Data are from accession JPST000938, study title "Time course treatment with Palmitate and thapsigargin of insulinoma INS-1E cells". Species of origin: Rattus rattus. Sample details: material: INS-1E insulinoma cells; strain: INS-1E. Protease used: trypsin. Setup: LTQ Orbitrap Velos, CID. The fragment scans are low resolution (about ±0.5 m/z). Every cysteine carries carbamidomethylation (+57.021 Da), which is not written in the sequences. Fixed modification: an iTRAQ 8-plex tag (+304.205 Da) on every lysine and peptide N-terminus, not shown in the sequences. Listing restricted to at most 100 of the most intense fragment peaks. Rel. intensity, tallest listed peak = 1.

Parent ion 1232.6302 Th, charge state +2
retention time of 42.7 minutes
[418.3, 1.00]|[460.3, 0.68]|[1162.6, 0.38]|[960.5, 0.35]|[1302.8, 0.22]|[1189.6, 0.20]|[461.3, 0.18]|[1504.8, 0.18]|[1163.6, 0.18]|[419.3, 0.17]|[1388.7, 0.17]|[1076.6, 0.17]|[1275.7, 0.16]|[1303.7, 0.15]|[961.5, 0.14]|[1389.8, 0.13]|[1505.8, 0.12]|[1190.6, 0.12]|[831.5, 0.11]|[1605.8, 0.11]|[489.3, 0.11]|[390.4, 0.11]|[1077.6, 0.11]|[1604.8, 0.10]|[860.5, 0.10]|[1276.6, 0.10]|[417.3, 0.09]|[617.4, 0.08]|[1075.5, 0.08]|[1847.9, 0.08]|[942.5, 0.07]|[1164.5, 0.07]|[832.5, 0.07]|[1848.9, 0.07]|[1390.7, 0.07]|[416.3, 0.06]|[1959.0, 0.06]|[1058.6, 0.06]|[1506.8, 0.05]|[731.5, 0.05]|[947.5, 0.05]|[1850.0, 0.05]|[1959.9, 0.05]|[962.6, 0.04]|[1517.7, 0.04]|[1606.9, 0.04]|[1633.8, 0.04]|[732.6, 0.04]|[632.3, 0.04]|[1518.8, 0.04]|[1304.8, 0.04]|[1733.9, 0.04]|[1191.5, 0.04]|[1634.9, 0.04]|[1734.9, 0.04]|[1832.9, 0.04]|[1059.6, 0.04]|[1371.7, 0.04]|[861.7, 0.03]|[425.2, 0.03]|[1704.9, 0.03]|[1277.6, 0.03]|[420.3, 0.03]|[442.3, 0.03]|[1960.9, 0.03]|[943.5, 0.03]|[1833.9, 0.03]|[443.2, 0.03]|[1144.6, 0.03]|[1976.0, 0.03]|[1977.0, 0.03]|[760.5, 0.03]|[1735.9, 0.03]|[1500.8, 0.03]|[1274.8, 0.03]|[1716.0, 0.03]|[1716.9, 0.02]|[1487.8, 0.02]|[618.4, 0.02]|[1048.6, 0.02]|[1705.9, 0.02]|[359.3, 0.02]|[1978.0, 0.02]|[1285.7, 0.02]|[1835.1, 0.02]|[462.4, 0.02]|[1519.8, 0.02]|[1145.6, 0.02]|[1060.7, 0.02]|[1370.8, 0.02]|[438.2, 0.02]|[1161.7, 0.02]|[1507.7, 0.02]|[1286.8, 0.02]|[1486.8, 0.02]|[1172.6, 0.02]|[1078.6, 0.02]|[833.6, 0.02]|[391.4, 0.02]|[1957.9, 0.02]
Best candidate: IAQNESELISDEAQGDTALR, probability 0.99
Calculated mass: 2463.2396 Da; Precursor mass error: +2.5 ppm; Intensity explained: 81%; Residues whose order the peaks leave open: G15-D16, A18-R20
Identified fragments:
359.3: y3+
390.4: a1+
418.3: b1+
419.3: b1+ iso1
442.3: y4-H2O+
460.3: y4+
489.3: b2+
617.4: b3+
618.4: b3+ iso1
632.3: y6+
731.5: b4+
760.5: y7+
831.5: y8+
860.5: b5+
861.7: b5+ iso1
942.5: y9-H2O+
947.5: b6+
960.5: y9+
961.5: y9+ iso1
1048.6: a7+
1075.5: y10+
1076.6: b7+
1077.6: b7+ iso1
1144.6: y11-H2O+
1161.7: a8+
1162.6: y11+
1163.6: y11+ iso1
1172.6: b8-NH3+
1189.6: b8+
1190.6: b8+ iso1
1274.8: a9+
1275.7: y12+
1276.6: y12+ iso1
1285.7: b9-NH3+
1286.8: b9-NH3+ iso1
1302.8: b9+
1303.7: b9+ iso1
1370.8: y13-H2O+
1388.7: y13+
1486.8: b11-H2O+
1487.8: b11-NH3+
1500.8: y14-NH3+
1504.8: b11+
1505.8: b11+ iso1
1517.7: y14+
1518.8: y14+ iso1
1604.8: y15+
1605.8: y15+ iso1
1633.8: b12+
1634.9: b12+ iso1
1704.9: b13+
1705.9: b13+ iso1
1716.0: y16-H2O+
1733.9: y16+
1734.9: y16+ iso1
1832.9: b14+
1833.9: b14+ iso1
1847.9: y17+
1848.9: y17+ iso1
1957.9: y18-H2O+
1959.0: y18-NH3+
1959.9: y18-NH3+ iso1
1976.0: y18+